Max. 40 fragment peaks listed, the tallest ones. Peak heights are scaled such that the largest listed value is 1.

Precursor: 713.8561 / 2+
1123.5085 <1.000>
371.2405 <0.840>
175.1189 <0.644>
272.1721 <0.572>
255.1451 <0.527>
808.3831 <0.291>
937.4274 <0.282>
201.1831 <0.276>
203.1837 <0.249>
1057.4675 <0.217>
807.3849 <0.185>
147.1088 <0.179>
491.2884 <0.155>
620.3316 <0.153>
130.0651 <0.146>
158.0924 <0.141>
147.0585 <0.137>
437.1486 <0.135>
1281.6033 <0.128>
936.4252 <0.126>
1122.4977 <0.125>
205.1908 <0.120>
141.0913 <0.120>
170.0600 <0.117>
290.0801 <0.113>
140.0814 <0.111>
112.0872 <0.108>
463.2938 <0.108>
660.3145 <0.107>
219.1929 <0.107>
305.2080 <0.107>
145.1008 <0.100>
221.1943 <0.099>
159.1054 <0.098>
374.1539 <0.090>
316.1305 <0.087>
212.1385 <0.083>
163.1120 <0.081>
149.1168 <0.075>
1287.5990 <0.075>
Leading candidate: (itraq8)-WEFC(pam)DVPR, 0.75 or something unlisted, 0.25
Neutral mass: 1425.698 Da
Matched peaks: R-NH3 immonium (112.09) | y1-NH3 (158.09) | y1 (175.12) | y2-NH3 (255.15) | y2 (272.17) | int. C(pam)D (290.08) | y3 (371.24) | int. FC(pam)D (437.15) | a1 (463.29) | b1 (491.29) | b2 (620.33) | y5 (660.31) | y6 (807.38) | y7 (936.43)

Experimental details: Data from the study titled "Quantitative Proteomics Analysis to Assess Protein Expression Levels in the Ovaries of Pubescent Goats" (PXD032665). The sample comes from Capra hircus. Recorded for this sample: strain: Anhui white goat; material: ovary; itraq mix: prepubertal and pubertal ovaries. The peptides come from proteins digested with trypsin. These spectra were measured on Q Exactive HF.